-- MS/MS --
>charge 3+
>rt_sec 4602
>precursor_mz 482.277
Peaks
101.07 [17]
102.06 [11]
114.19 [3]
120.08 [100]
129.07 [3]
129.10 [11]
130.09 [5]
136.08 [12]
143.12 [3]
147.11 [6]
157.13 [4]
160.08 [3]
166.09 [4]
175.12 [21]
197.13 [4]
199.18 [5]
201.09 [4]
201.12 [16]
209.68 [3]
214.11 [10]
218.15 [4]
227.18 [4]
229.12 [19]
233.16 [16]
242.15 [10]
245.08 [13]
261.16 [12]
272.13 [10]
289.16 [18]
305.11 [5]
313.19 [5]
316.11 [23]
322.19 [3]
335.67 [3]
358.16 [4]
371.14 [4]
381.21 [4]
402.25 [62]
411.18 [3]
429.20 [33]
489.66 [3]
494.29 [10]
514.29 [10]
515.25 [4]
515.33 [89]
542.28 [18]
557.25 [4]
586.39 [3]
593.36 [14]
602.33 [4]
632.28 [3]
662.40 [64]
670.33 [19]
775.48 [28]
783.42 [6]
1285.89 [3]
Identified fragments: y1 +R 175.12, y2 +N 289.16, y3 +L 402.25, y4 +L 515.33, y5 +F 662.40, y6 +L 775.48, b2 +LD 229.12, b3 +E 358.16, b4 +A 429.20, b5 +L 542.28, b6 +Q 670.33, b7 +L 783.42, y2-NH3 272.13, b4-H2O 411.18, a2 201.12, a5 514.29, int LL-CO 199.18, int EA 201.09, int LL 227.18, int LF-CO 233.16, int LQ 242.15, int DE 245.08, int LF 261.16, int ALQ 313.19, int DEA 316.11, Q immonium 101.07, E immonium 102.06, F immonium 120.08
Best candidate: LDEALQLFLLNR (prob. 99%)
Mods: none; Monoisotopic mass: 1443.8086 Da; Share of listed intensity explained: 82%; Backbone bonds with an ion: 10 of 11; From protein: Spectrin beta chain (PSYICH_LOCUS1264, A0A9P0CIG6); Position in protein: 1694-1705; Species: Psylliodes chrysocephalus

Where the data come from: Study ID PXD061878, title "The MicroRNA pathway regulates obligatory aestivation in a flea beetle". The sample was prepared from Psylliodes chrysocephalus. Experimental condition: material: whole body, adult females (pool of 4). The protease here was trypsin. Which instrument and fragmentation? Q Exactive and HCD.